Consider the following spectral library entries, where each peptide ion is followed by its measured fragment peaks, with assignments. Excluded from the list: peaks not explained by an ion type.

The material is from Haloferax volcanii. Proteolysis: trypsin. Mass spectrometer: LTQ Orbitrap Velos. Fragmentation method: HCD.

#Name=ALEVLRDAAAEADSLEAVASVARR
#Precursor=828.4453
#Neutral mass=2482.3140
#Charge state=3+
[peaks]
#1 102.055 [0.214] (immonium E)
#2 112.087 [0.169] (immonium R-NH3)
#3 157.134 [0.678] (a2)
#4 173.129 [0.159] (internal SL-CO)
#5 175.119 [0.842] (y1)
#6 185.128 [0.530] (b2)
#7 187.071 [0.103] (internal DA)
#8 201.087 [0.229] (internal AE)
#9 201.123 [0.156] (internal SL)
#10 243.133 [0.121] (internal LE)
#11 272.124 [0.120] (internal AAE)
#12 274.105 [0.098] (internal ADS)
#13 294.682 [0.099] (y5^2+)
#14 314.172 [0.542] (b3)
#15 379.735 [0.131] (y7^2+)
#16 413.239 [0.142] (b4)
#17 415.257 [0.371] (y8^2+)
#18 470.268 [0.114] (b9^2+)
#19 479.775 [0.160] (y9^2+)
#20 505.783 [0.105] (b10^2+)
#21 570.304 [0.148] (b11^2+)
#22 571.332 [0.225] (y5-NH3)
#23 579.833 [1.000] (y11^2+)
#24 588.359 [0.223] (y5)
#25 642.369 [0.450] (y6-NH3)
#26 659.394 [0.462] (y6)
#27 663.344 [0.094] (b13^2+)
#28 672.867 [0.145] (y13^2+)
#29 682.423 [0.095] (b6)
#30 741.439 [0.269] (y7-NH3)
#31 758.463 [0.204] (y7)
#32 797.458 [0.151] (b7)
#33 808.427 [0.174] (y16^2+)
#34 812.475 [0.343] (y8-NH3)
#35 822.447 [0.121] (parent-H2O^3+)
#36 843.946 [0.238] (y17^2+)
#37 868.488 [0.174] (b8)
#38 901.455 [0.226] (y18^2+)
#39 939.527 [0.380] (b9)
#40 941.522 [0.465] (y9-NH3)
#41 958.547 [0.276] (y9)
#42 1010.566 [0.443] (b10)
#43 1027.536 [0.218] (y20-NH3^2+)
#44 1054.614 [0.093] (y10-NH3)
#45 1077.065 [0.094] (b22^2+)
#46 1139.604 [0.493] (b11)
#47 1155.105 [0.138] (b23^2+)
#48 1210.653 [0.125] (b12)
#49 1325.672 [0.730] (b13)
#50 1394.696 [0.231] (b14-H2O)
#51 1412.702 [0.354] (b14)
$$$$
ID confidence: almost certain